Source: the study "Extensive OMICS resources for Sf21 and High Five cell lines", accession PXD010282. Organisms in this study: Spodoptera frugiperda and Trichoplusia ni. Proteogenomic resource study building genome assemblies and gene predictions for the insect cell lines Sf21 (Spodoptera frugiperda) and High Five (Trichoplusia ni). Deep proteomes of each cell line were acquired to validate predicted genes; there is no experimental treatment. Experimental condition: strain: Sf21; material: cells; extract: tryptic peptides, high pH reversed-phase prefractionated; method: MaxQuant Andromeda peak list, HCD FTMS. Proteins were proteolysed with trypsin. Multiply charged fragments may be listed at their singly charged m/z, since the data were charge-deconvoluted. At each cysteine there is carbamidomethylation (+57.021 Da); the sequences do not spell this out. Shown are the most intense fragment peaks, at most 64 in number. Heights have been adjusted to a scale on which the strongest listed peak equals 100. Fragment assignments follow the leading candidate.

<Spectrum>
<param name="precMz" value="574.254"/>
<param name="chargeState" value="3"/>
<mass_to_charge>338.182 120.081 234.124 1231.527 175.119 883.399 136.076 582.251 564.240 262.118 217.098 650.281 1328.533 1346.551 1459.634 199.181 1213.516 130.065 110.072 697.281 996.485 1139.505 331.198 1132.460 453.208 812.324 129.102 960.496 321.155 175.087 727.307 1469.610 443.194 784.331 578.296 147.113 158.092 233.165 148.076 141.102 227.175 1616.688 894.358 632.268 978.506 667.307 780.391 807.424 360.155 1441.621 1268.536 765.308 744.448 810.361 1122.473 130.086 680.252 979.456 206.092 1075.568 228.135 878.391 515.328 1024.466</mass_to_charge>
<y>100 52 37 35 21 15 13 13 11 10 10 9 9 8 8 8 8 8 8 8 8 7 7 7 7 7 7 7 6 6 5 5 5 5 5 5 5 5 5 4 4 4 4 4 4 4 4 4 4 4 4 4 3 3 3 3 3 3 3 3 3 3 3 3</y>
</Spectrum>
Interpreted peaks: none
Interpretation: unknown
Precursor neutral mass: 1719.740 Da